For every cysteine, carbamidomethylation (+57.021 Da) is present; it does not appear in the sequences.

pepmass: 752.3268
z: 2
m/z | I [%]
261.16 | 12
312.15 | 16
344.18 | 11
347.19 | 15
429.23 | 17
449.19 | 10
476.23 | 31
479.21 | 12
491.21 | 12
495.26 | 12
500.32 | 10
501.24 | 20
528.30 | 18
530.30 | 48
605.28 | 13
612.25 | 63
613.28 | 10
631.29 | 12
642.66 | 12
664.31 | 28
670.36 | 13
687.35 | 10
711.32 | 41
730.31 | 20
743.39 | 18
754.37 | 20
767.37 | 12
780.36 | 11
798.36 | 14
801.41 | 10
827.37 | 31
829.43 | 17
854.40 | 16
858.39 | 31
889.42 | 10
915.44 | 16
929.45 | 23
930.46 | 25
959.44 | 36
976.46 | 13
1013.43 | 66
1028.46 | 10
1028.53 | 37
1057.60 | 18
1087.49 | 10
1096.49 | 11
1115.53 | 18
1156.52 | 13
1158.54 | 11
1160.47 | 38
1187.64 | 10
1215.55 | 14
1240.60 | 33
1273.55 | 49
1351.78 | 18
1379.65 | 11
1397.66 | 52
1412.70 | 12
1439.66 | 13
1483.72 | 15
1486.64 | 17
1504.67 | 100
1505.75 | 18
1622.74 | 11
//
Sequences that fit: {"TELM(+15.99)GEYYYYR": 0.99}
Formula: C69H94N14O22S
Precursor mass error: +0.2 ppm
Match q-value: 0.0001
Protein's organism: Mus musculus
Residues the ladder does not order: T1-E2, G5-E6, Y9-R11
Peak identities: 344.18 = b3, 491.21 = b4, 501.24 = y3, 613.28 = b6-CH4SO, 664.31 = y4, 827.37 = y5, 1013.43 = y7, 1160.47 = y8, 1273.55 = y9

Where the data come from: Derived from Mus musculus. The proteins underwent trypsin digestion. The instrument was timsTOF Pro. The software merged each recognised isotope cluster into one peak at charge 1.